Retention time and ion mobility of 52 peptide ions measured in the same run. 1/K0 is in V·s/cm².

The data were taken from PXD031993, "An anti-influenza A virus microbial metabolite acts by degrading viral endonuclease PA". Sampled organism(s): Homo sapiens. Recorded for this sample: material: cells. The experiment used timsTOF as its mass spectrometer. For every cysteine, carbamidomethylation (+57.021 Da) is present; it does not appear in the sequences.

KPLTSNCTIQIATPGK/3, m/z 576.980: 30.6 min, 1/K0 0.800
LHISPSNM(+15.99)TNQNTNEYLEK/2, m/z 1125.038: 27.9 min, 1/K0 1.225
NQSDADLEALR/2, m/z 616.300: 29.0 min, 1/K0 0.914
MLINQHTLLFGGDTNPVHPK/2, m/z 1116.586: 53.1 min, 1/K0 1.286
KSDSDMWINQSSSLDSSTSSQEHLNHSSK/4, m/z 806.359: 29.2 min, 1/K0 0.994
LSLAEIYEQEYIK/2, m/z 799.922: 70.7 min, 1/K0 1.083
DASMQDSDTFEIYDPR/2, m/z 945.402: 54.6 min, 1/K0 1.114
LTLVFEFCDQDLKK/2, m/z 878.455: 66.7 min, 1/K0 1.153
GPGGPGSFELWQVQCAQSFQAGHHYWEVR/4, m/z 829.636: 68.5 min, 1/K0 1.037
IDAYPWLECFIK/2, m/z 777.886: 85.5 min, 1/K0 1.027
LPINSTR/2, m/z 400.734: 14.0 min, 1/K0 0.797
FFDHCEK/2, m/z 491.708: 11.2 min, 1/K0 0.843
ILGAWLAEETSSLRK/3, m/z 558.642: 63.0 min, 1/K0 0.858
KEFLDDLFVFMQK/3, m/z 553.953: 84.1 min, 1/K0 0.841
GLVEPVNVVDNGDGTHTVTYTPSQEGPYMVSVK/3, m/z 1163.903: 62.7 min, 1/K0 1.117
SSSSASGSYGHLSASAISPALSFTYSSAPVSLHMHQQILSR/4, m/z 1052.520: 67.1 min, 1/K0 1.221
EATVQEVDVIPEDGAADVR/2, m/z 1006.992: 50.1 min, 1/K0 1.179
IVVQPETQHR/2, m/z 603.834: 11.0 min, 1/K0 0.930
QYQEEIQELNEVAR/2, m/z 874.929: 47.8 min, 1/K0 1.101
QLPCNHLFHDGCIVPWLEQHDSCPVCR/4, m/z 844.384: 61.9 min, 1/K0 1.046
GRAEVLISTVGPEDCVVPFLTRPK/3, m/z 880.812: 68.5 min, 1/K0 1.107
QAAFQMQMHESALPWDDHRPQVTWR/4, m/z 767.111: 56.4 min, 1/K0 0.898
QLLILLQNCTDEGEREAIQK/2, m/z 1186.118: 58.5 min, 1/K0 1.318
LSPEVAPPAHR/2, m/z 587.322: 16.9 min, 1/K0 0.928
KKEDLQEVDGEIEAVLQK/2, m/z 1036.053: 57.7 min, 1/K0 1.194
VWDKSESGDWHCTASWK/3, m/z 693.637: 32.4 min, 1/K0 0.939
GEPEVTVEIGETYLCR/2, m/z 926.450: 62.2 min, 1/K0 1.126
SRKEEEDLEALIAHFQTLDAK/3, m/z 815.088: 73.2 min, 1/K0 1.059
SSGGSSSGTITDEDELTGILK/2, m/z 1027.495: 58.3 min, 1/K0 1.187
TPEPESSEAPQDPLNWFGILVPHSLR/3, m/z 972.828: 88.9 min, 1/K0 1.018
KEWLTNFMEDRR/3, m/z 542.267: 44.9 min, 1/K0 0.808
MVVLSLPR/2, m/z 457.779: 53.9 min, 1/K0 0.815
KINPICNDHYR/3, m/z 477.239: 11.1 min, 1/K0 0.787
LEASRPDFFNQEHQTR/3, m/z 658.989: 28.0 min, 1/K0 0.896
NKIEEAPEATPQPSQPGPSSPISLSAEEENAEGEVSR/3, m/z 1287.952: 48.2 min, 1/K0 1.137
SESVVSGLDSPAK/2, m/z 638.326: 27.9 min, 1/K0 0.943
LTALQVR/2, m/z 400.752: 32.8 min, 1/K0 0.779
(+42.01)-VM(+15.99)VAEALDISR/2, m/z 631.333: 49.3 min, 1/K0 0.947
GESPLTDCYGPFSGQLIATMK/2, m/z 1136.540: 77.5 min, 1/K0 1.279
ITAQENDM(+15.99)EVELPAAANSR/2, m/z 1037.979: 35.7 min, 1/K0 1.168
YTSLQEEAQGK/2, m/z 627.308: 15.7 min, 1/K0 0.924
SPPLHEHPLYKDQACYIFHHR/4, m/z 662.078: 27.4 min, 1/K0 0.909
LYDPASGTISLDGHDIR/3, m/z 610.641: 49.4 min, 1/K0 0.939
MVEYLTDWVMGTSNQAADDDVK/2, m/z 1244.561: 78.1 min, 1/K0 1.308
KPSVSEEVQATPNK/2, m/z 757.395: 10.9 min, 1/K0 1.030
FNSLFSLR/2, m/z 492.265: 59.5 min, 1/K0 0.845
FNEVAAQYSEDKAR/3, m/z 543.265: 19.2 min, 1/K0 0.850
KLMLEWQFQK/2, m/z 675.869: 53.8 min, 1/K0 0.989
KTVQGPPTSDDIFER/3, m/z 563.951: 33.5 min, 1/K0 0.809
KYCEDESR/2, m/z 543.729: 6.5 min, 1/K0 0.876
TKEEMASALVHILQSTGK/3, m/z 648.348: 63.1 min, 1/K0 0.925
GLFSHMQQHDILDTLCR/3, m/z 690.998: 57.8 min, 1/K0 0.944